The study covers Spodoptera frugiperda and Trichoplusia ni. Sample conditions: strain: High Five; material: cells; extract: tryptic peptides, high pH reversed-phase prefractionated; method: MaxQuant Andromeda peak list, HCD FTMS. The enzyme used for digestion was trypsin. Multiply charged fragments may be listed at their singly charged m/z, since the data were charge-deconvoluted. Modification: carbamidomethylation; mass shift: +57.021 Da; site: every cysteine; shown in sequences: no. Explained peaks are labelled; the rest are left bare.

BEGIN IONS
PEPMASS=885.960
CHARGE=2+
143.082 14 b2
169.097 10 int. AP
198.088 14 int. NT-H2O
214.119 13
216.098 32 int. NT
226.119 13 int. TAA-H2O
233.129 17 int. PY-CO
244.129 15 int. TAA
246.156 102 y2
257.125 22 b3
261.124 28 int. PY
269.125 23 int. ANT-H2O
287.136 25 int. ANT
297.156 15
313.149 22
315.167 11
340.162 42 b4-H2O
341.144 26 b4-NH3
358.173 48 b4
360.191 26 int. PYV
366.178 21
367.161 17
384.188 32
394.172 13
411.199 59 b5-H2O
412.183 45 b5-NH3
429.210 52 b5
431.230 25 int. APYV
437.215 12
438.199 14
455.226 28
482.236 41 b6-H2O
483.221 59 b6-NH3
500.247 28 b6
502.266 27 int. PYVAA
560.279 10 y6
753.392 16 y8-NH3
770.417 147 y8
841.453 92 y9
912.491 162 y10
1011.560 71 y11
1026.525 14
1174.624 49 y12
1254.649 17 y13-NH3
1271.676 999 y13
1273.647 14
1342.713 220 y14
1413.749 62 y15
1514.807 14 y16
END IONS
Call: AANTAAPYVAAPLAAGDAR
Chance of being right: 0.99
Close rivals: none close
Formula: C77H123N23O25; Monoisotopic mass: 1769.9060 Da; Share of listed intensity explained: 92%; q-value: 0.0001; Neutral mass: 1769.905 Da